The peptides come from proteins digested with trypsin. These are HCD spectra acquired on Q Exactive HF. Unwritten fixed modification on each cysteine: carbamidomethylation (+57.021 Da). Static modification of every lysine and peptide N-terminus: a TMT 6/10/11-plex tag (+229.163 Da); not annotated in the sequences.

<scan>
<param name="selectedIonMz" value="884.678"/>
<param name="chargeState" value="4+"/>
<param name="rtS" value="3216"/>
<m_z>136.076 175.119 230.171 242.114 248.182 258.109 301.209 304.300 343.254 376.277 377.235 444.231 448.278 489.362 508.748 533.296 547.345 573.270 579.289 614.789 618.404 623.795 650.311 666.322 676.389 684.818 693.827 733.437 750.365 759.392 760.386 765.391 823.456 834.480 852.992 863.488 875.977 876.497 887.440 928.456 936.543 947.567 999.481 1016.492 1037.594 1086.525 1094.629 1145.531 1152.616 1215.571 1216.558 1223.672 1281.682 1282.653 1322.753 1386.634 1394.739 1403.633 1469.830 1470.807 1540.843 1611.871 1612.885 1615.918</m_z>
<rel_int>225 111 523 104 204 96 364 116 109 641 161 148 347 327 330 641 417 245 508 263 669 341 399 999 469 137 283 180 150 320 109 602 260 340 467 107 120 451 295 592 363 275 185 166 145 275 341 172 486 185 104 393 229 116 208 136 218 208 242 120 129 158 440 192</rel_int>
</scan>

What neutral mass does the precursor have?
The value is 3534.683 Da, the product of (m/z − 1.00728) and 4.

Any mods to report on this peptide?
No, none.

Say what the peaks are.
175.12,y1 +R
579.29,y5
666.32,y6 +S
765.39,y7 +V
928.46,y8 +Y
999.48,y9 +A
1086.53,y10 +S
1215.57,y11 +E
1403.63,y13 +GM
301.21,b1 +A
533.30,b3 +MT
759.39,b5 +PE
887.44,b6 +Q
1016.49,b7 +E
1145.53,b8 +E
1386.63,b11-18
242.11,internal PSG
136.08,Imm-Y
230.17,whole tag

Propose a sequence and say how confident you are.
AMTPEQEETASLLSSVTQGMESAYVSPSGYR
Estimated probability: 99%
Alternative assignments: none close